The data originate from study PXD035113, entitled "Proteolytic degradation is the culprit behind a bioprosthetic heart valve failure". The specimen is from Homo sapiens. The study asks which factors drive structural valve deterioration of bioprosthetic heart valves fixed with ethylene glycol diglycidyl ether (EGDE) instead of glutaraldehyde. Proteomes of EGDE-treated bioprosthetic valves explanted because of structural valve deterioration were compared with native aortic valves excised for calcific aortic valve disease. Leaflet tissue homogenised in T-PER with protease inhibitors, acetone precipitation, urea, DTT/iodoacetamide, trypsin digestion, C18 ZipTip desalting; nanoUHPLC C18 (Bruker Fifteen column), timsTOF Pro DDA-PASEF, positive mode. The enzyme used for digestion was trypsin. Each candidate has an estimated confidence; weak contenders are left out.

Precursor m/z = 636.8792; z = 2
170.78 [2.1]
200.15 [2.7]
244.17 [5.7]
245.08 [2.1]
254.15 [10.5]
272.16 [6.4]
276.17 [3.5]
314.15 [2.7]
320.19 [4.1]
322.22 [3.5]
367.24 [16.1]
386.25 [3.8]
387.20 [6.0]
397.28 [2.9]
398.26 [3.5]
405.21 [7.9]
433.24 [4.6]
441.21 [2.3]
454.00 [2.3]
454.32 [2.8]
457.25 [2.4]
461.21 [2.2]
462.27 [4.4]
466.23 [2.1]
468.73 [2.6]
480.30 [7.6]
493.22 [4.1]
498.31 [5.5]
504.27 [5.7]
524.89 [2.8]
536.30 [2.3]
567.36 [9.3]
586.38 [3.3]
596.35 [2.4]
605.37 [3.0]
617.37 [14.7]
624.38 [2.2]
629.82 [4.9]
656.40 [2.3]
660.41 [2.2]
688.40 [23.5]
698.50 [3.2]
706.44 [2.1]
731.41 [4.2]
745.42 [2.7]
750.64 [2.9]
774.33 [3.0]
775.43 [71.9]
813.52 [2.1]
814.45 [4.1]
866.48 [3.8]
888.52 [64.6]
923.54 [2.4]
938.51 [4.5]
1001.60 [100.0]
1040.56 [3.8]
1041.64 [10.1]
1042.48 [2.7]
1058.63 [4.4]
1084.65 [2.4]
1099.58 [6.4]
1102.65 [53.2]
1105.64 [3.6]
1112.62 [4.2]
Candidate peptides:
1. [Carbamidomethyl]-ITLLSALVETR	moderate
Peak identities: {"a2": 244.17, "b2-H2O": 254.15, "b2": 272.16, "y2": 276.17, "b3-H2O": 367.24, "y3-H2O": 387.20, "y3": 405.21, "y4": 504.27, "b5-H2O": 567.36, "y5": 617.37, "b6": 656.40, "y6": 688.40, "y7": 775.43, "y8": 888.52, "y9": 1001.60, "y10-H2O": 1084.65, "y10": 1102.65}